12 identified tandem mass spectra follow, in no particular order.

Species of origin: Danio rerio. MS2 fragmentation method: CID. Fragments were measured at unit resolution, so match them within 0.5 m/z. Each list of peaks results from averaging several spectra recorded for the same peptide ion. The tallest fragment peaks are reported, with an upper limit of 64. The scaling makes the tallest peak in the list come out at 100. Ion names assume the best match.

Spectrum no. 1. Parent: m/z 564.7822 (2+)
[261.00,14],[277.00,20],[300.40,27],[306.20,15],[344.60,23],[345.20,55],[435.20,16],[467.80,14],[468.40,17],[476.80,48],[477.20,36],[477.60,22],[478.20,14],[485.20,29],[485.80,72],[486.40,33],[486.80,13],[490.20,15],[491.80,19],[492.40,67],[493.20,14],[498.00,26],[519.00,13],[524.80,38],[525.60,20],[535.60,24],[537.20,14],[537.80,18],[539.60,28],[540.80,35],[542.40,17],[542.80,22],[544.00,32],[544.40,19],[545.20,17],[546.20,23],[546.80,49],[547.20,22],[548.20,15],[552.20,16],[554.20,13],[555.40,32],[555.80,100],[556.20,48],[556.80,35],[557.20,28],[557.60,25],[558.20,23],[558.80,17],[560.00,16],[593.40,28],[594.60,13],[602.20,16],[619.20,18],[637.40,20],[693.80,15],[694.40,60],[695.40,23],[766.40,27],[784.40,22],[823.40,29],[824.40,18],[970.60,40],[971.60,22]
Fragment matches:
345.20	y3
492.40	y4
593.40	y5
694.40	y6
823.40	y7
970.60	y8
485.80	y8++
306.20	b3
435.20	b4
637.40	b6
784.40	b7
766.40	b7-H2O
555.80	precursor-H2O++
493.20	y4 isotope
594.60	y5 isotope
695.40	y6 isotope
824.40	y7 isotope
971.60	y8 isotope
What it could be:
- SAFETTFPTK, 99%
PTMs: none | Monoisotopic mass: 1127.5499 Da | Explained intensity: 37%

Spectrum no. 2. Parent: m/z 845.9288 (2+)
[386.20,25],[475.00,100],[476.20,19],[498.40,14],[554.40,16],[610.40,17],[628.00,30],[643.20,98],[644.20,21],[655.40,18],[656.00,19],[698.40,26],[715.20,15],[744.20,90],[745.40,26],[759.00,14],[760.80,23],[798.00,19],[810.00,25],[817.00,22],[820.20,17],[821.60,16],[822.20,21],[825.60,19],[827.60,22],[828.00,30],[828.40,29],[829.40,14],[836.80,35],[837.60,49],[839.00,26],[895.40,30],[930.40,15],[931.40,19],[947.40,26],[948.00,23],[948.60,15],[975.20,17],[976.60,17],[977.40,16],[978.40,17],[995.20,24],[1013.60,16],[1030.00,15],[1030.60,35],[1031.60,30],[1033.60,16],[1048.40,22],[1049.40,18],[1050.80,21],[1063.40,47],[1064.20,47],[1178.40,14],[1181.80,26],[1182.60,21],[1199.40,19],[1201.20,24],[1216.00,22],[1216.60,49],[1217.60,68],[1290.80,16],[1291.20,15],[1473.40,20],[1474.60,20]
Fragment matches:
475.00	y4
643.20	y6
744.20	y7
976.60	y9
1063.40	y10
759.00	y14++
628.00	b6
715.20	b7
947.40	b9
1048.40	b10
1216.60	b12
1473.40	b14
698.40	b7-NH3
930.40	b9-NH3
1199.40	b12-NH3
828.40	b8-H2O or y8-NH3
836.80	precursor-H2O++
644.20	y6 isotope
1049.40	b10 isotope
1474.60	b14 isotope
What it could be:
- SSIINLSMTTPAPC[Carbamidomethyl]KA, 99%
PTMs: carbamidomethylation on C14 | Monoisotopic mass: 1689.8430 Da | Explained intensity: 41%

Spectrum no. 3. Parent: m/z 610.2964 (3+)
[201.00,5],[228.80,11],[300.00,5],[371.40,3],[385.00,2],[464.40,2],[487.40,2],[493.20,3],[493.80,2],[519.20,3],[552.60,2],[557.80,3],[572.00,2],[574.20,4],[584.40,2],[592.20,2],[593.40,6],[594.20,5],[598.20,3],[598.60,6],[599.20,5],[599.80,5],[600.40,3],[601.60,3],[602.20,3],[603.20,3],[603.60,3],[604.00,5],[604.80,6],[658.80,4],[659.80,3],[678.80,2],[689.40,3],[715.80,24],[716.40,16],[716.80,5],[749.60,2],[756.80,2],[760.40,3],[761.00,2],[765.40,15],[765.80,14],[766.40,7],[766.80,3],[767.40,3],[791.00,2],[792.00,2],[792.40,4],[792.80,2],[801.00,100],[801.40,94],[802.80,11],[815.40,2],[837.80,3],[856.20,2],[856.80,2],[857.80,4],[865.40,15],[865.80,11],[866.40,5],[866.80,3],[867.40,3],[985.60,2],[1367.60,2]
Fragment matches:
464.40	y4
716.40	y6
815.40	y7
985.60	y9
593.40	y11++
658.80	y12++
715.80	y13++
765.40	y14++
801.00	y15++
865.40	y16++
What it could be:
- VEAVNMAEGIVHDTESK, 99%
PTMs: none | Monoisotopic mass: 1827.8673 Da | Explained intensity: 38%

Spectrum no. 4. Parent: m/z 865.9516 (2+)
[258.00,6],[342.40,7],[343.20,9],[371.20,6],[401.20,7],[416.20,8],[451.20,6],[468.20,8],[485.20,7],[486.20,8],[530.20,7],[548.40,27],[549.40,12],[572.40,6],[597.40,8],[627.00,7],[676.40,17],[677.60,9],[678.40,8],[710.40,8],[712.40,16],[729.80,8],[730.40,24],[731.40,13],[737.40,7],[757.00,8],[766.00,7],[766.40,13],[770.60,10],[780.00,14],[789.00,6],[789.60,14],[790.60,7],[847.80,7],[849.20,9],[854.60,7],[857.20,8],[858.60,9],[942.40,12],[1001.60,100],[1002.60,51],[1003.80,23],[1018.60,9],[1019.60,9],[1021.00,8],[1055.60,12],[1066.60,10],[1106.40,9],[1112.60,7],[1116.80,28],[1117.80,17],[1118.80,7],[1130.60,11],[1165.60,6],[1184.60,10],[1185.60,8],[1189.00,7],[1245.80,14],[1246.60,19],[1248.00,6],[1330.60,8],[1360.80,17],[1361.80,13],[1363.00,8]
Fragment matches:
401.20	y3
548.40	y4
676.40	y5
789.60	y6
1001.60	y8
1116.80	y9
1245.80	y10
1360.80	y11
737.40	y12++
766.00	y13++
371.20	b4
486.20	b5
730.40	b7
942.40	b9
1055.60	b10
1330.60	b12
468.20	b5-H2O
597.40	b6-H2O
712.40	b7-H2O
1165.60	b11-H2O
343.20	a4
857.20	precursor-H2O++
549.40	y4 isotope
677.60	y5 isotope
731.40	b7 isotope
790.60	y6 isotope
1002.60	y8 isotope
1117.80	y9 isotope
1361.80	y11 isotope
What it could be:
- SIGLDEDPDLQFLLR, 99%
PTMs: none | Monoisotopic mass: 1729.8887 Da | Explained intensity: 61%

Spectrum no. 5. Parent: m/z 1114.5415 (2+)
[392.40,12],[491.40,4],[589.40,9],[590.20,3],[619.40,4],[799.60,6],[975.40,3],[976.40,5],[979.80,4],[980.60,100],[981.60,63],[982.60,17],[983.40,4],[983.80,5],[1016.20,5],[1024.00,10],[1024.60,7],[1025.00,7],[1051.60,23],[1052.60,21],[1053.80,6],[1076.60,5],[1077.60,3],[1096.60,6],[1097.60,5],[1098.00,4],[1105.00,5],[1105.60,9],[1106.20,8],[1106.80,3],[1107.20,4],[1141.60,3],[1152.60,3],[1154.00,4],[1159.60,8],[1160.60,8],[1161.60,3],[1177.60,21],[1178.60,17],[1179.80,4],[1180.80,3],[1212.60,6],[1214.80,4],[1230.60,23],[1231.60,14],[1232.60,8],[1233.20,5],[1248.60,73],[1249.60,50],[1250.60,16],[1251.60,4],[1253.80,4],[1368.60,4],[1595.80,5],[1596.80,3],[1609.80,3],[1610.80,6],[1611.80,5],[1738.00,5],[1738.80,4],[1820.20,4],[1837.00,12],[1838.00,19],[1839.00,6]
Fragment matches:
392.40	y3
491.40	y4
619.40	y5
980.60	y8
1051.60	y9
1152.60	y10
1253.80	y11
1368.60	y12
1595.80	y14
975.40	b9
1076.60	b10
1177.60	b11
1248.60	b12
1609.80	b15
1738.00	b16
1837.00	b17
1159.60	b11-H2O
1230.60	b12-H2O
1105.60	precursor-H2O++
981.60	y8 isotope
1077.60	b10 isotope
1178.60	b11 isotope
1249.60	b12 isotope
1596.80	y14 isotope
1738.80	b16 isotope
What it could be:
- SAPFTENLDTTAPTYQVPIY, 90%
PTMs: none | Monoisotopic mass: 2227.0685 Da | Explained intensity: 64%

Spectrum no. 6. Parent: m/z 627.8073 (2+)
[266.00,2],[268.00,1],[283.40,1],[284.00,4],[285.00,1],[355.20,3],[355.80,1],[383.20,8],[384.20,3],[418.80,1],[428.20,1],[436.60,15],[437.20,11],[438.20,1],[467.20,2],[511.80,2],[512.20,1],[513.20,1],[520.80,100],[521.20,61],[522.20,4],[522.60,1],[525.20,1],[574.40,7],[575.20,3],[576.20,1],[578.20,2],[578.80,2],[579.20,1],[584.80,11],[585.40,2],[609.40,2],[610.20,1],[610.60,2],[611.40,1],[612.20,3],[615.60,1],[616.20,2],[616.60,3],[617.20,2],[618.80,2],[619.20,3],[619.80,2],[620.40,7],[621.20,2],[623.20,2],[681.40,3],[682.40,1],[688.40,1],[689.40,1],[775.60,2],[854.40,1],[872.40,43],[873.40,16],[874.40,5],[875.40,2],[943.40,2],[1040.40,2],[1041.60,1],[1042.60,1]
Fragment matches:
574.40	y6
872.40	y9
436.60	y9++
943.40	y10
520.80	y11++
578.20	y12++
383.20	b4
681.40	b7
511.80	y11-H2O++
355.20	a4
384.20	b4 isotope
682.40	b7 isotope
873.40	y9 isotope
What it could be:
- VDPAPSNPGSGTR, 99%
PTMs: none | Monoisotopic mass: 1253.6000 Da | Explained intensity: 55%

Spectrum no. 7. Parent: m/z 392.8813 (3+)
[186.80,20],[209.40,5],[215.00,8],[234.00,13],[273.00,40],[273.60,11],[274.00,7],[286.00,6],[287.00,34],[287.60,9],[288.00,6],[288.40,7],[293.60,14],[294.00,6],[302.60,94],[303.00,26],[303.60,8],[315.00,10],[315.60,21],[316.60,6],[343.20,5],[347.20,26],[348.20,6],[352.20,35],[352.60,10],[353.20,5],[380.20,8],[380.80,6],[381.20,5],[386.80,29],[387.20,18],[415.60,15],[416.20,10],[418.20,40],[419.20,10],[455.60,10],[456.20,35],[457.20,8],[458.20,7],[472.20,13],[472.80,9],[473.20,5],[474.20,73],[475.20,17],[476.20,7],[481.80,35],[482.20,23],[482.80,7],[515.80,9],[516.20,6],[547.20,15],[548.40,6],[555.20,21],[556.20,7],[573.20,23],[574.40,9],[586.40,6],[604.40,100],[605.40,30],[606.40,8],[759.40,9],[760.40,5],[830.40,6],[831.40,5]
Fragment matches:
234.00	y2
347.20	y3
418.20	y4
547.20	y5
604.40	y6
302.60	y6++
352.20	y7++
481.80	y10++
215.00	b2
474.20	b5
573.20	b6
287.00	b6++
315.60	b7++
759.40	b8
380.20	b8++
830.40	b9
415.60	b9++
472.20	b10++
515.80	b11++
456.20	b5-H2O
555.20	b6-H2O
386.80	precursor-H2O+++
419.20	y4 isotope
457.20	b5-H2O isotope
475.20	b5 isotope
556.20	b6-H2O isotope
605.40	y6 isotope
760.40	b8 isotope
What it could be:
- TIMGAVGEAISK, 99%
PTMs: none | Monoisotopic mass: 1175.6220 Da | Explained intensity: 68%

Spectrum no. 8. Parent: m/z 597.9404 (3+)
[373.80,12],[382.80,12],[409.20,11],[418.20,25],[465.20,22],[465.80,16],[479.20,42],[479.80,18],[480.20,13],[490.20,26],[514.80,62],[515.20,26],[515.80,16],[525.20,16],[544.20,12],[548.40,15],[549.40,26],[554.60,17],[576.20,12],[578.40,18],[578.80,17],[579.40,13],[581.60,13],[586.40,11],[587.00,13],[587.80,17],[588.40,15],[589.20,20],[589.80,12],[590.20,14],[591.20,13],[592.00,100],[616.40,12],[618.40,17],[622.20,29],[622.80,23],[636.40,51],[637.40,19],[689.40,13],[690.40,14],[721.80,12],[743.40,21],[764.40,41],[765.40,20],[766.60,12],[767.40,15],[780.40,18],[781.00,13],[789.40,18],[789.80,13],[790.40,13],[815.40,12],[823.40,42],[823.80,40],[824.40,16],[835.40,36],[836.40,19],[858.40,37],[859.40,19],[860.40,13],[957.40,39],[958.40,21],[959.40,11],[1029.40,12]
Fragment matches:
549.40	y4
636.40	y5
764.40	y6
835.40	y7
525.20	y9++
789.40	y14++
544.20	b5
743.40	b7
858.40	b8
957.40	b9
479.20	b9++
514.80	b10++
578.80	b11++
823.40	b15++
592.00	precursor-H2O+++
637.40	y5 isotope
765.40	y6 isotope
836.40	y7 isotope
859.40	b8 isotope
958.40	b9 isotope
What it could be:
- VDVDDAQDVAQSC[Carbamidomethyl]EIK, 99%
PTMs: carbamidomethylation on C13 | Monoisotopic mass: 1790.7993 Da | Explained intensity: 48%

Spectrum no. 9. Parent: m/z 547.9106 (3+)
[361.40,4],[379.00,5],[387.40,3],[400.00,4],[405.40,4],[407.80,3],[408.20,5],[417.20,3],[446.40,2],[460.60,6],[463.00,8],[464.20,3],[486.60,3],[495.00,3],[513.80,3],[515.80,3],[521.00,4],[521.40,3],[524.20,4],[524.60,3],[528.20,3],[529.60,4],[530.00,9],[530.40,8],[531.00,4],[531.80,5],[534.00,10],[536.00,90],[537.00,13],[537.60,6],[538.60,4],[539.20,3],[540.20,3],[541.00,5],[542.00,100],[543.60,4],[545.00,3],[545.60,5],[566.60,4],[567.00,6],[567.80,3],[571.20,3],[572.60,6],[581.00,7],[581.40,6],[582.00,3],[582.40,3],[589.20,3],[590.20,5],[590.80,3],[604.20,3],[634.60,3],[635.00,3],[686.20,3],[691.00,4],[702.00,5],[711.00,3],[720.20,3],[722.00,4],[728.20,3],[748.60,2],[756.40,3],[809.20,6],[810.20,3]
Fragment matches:
463.00	y4
534.00	y5
809.20	y8
542.00	precursor-H2O+++
810.20	y8 isotope
What it could be:
- VSGWGNTMSSTADSNK, 99%
PTMs: none | Monoisotopic mass: 1640.7100 Da | Explained intensity: 28%

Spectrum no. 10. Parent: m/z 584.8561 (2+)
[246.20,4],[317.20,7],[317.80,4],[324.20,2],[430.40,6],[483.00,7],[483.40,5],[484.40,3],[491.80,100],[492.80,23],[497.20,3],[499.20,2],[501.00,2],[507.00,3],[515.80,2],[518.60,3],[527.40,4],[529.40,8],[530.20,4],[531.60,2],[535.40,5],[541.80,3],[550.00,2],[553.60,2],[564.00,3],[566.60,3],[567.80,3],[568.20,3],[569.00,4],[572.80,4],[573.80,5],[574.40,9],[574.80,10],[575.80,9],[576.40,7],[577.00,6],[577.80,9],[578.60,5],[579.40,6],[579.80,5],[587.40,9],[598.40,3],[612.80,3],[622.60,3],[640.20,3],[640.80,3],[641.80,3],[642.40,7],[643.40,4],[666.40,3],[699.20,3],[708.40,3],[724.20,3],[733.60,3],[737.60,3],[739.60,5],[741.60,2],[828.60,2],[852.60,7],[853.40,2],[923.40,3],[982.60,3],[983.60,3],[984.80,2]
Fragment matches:
246.20	y2
317.20	y3
430.40	y4
529.40	y5
741.60	y7
828.60	y8
982.60	y10
491.80	y10++
527.40	b6
739.60	b8
852.60	b9
853.40	b9 isotope
What it could be:
- VSPGSVLVLAAR, 99%
PTMs: none | Monoisotopic mass: 1167.6976 Da | Explained intensity: 39%

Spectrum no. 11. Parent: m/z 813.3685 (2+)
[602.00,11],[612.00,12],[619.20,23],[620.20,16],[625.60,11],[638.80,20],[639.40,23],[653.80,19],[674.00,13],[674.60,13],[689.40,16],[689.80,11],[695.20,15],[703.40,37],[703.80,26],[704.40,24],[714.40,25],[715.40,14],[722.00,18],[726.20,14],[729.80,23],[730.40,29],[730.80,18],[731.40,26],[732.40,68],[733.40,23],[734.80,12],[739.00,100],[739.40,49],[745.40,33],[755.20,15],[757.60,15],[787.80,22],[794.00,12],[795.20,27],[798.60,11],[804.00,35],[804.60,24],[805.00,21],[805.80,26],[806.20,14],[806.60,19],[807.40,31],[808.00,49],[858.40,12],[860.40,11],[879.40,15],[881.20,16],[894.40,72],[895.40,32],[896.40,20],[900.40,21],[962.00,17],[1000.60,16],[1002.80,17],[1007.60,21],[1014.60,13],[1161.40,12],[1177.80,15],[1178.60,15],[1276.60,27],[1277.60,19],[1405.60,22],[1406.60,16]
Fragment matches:
726.20	y6
894.40	y8
1007.60	y9
619.20	b6
732.40	b7
900.40	b9
1014.60	b10
1276.60	b12
1405.60	b13
714.40	b7-H2O
804.00	precursor-H2O++
715.40	b7-H2O isotope
733.40	b7 isotope
895.40	y8 isotope
1277.60	b12 isotope
1406.60	b13 isotope
What it could be:
- TGQQGM[Oxidation]LPANYVEAM, 99%
PTMs: oxidation on M6 | Monoisotopic mass: 1624.7225 Da | Explained intensity: 30%

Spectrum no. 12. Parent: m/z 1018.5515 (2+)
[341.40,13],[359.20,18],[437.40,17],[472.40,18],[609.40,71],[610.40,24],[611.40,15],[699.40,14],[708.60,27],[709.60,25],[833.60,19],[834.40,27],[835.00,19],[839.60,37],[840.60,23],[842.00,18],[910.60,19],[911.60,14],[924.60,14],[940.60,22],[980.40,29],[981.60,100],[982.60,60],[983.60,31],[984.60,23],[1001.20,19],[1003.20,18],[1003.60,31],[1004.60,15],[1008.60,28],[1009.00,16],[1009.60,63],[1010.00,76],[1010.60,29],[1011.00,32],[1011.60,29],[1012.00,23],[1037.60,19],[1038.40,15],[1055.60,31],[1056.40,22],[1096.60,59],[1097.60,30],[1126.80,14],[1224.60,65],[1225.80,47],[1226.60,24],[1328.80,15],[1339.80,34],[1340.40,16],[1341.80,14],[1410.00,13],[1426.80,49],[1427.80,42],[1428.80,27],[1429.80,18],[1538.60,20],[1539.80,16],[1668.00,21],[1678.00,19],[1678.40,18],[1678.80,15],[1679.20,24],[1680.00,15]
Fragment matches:
359.20	y3
472.40	y4
609.40	y5
708.60	y6
839.60	y7
910.60	y8
981.60	y9
1096.60	y10
1224.60	y11
1339.80	y12
1426.80	y13
1668.00	y15
834.40	y15++
610.40	b6
940.60	b9
1055.60	b10
1126.80	b11
1328.80	b13
1678.00	b16
1037.60	b10-H2O
341.40	a4
1010.00	precursor-H2O++
840.60	y7 isotope
982.60	y9 isotope
1038.40	b10-H2O isotope
1056.40	b10 isotope
1097.60	y10 isotope
What it could be:
- VGLVIQSDKDAAMVHLSPR, 99%
PTMs: none | Monoisotopic mass: 2035.0884 Da | Explained intensity: 52%